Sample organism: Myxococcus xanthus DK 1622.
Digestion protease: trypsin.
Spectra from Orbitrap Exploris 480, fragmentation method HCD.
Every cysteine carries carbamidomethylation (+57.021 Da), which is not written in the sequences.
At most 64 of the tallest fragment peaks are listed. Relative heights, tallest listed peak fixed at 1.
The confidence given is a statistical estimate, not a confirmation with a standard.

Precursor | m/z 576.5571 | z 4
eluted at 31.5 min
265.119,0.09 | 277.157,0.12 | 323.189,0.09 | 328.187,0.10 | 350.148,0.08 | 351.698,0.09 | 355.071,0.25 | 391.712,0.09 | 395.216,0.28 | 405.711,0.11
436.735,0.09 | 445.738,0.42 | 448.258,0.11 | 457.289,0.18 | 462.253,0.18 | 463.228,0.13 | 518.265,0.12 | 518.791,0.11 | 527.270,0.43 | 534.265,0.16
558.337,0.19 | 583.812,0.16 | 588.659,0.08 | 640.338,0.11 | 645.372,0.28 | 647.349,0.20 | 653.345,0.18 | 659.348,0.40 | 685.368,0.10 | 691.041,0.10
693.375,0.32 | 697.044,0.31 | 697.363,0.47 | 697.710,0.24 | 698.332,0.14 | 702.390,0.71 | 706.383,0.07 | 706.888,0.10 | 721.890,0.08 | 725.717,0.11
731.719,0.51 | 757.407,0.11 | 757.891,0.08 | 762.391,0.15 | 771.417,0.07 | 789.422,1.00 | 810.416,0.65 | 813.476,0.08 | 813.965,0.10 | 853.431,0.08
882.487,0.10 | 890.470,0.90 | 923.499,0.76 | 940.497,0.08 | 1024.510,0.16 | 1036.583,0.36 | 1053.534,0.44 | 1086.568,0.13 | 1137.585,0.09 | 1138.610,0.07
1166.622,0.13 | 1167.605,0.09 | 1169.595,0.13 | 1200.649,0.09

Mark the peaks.
mz,ion
265.12,int(YT)
277.16,int(YI)
323.19,y6++
328.19,b3
350.15,int(PDH)
351.70,y7++
395.22,y8++
436.74,y9-H2O++
445.74,y9++
457.29,y4
463.23,int(LPDH)
518.27,y10-H2O++
527.27,y10++
534.27,int(PDHLA)
558.34,y5
583.81,y11++
588.66,y16+++
645.37,y6
659.35,y18+++
685.37,y7-NH3
697.04,y19+++
702.39,y7
721.89,y13++
757.41,y14++
757.89,b13++
771.42,y8-H2O
789.42,y8
882.49,y16++
890.47,y9
1024.51,b9
1053.53,y10
1137.59,b10
1166.62,y11

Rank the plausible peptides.
DVLPDHLAYILYTSGSTGRPK
Probability: 99%

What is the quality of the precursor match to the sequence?
Calculation gives m/z 576.5562, hence an error of +1.5 ppm.